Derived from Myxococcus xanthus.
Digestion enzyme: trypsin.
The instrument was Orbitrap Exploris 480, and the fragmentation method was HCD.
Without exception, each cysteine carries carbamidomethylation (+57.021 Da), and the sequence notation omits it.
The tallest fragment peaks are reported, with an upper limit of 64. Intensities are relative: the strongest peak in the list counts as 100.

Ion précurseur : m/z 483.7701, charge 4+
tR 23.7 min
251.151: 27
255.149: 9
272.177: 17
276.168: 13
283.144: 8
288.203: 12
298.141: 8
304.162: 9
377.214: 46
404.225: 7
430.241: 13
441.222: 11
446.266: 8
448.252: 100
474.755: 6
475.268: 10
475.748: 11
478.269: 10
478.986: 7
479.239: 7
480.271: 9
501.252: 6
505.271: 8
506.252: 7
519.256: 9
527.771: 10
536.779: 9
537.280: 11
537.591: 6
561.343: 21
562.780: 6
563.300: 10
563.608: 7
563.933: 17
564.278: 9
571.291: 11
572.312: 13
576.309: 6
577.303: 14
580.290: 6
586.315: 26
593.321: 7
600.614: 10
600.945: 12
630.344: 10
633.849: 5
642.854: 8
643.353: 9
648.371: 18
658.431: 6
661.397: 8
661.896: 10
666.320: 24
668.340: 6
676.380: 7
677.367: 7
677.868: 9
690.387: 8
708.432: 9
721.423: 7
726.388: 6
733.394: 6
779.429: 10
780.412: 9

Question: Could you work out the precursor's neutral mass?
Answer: Multiplying (m/z − 1.00728) by 4 gives a neutral mass of 1931.051 Da.

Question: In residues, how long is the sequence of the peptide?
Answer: It contains 17 residues.

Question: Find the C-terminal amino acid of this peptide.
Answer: R, that is, arginine.

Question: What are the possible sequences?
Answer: HLTYKEQTAVLSIATTR - near certain, 99%

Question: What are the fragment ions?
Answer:
ion	m/z
y2 +TR	276.168
y3 +T	377.214
y4 +A	448.252
y5 +I	561.343
y6 +S	648.371
b2 +HL	251.151
b5 +TYK	643.353
b8^2 +EQT	501.252
b9^2 +A	536.779
b10^2 +V	586.315
b11^2 +L	642.854
y4-18	430.241
y11-17^2	572.312
b9-18^2	527.771
b10-18^2	577.303
b11-18^2	633.849
b12-18^2	677.367
b9^2+i	537.280
b12-18^2+i	677.868

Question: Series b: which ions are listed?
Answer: b2, b5, b8, b9, b10 and b11.

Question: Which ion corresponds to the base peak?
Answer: The peak at m/z 448.252 is assigned to y4, which represents the last 4 residues (ATTR), charge 1+.

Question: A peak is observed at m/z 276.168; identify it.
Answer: It is y2 at m/z 276.168: the last 2 residues (TR), charge 1+.

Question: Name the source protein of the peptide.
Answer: Protein phosphatase (BHS09_21690, A0AAE6G1P6), residues 284 to 300; it is shared, with other genes numbering 1.